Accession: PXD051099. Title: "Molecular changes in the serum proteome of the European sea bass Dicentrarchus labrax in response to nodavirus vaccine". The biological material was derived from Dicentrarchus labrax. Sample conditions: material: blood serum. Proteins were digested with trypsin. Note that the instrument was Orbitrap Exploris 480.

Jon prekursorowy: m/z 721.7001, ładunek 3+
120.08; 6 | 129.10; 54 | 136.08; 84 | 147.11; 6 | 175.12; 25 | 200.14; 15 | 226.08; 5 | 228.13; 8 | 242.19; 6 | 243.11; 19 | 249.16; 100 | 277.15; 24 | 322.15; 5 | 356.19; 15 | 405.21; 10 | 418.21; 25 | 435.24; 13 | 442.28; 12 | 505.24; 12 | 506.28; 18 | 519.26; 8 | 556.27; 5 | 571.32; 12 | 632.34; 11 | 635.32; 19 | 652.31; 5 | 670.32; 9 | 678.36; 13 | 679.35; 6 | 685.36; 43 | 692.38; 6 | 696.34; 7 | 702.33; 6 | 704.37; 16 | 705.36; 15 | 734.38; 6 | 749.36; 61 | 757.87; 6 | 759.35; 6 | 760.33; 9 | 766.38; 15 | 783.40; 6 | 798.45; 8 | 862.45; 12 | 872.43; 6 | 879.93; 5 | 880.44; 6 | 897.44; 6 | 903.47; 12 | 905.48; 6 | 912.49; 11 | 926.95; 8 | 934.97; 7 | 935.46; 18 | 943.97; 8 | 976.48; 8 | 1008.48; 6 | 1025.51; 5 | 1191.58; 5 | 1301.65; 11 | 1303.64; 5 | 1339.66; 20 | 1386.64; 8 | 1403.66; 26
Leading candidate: YIQNIKPN[Deamidated]GGTNINEALM[Oxidation]R
Confidence: high, 95%
Alternative assignments: none in contention
Formula: C92H151N27O31S
Calculated mass: 2162.0790 Da
Bonds covered: 14 of 18
Protein match: Inter-alpha-trypsin inhibitor heavy chain 2 (itih2, A0A8C4NZU9)
Location: 383-401
Ion assignments:
175.12 y1
322.15 y2
435.24 y3
506.28 y4
635.32 y5
749.36 y6
862.45 y7
976.48 y8
1191.58 y11
1403.66 y13
702.33 y13++
766.38 y14++
879.93 y16++
943.97 y17++
277.15 b2
405.21 b3
519.26 b4
632.34 b5
1301.65 b12
418.21 y3-NH3
442.28 y4-CH4SO
571.32 y5-CH4SO
685.36 y6-CH4SO
798.45 y7-CH4SO
912.49 y8-CH4SO
1339.66 y13-CH4SO
1386.64 y13-NH3
734.38 y14-CH4SO++
757.87 y14-NH3++
934.97 y17-H2O++
935.46 y17-NH3++
249.16 a2
200.14 internal-NI-CO
228.13 internal-NI
242.19 internal-IK
243.11 internal-QN
356.19 internal-IQN
136.08 imm(Y)
880.44 y16++ 13C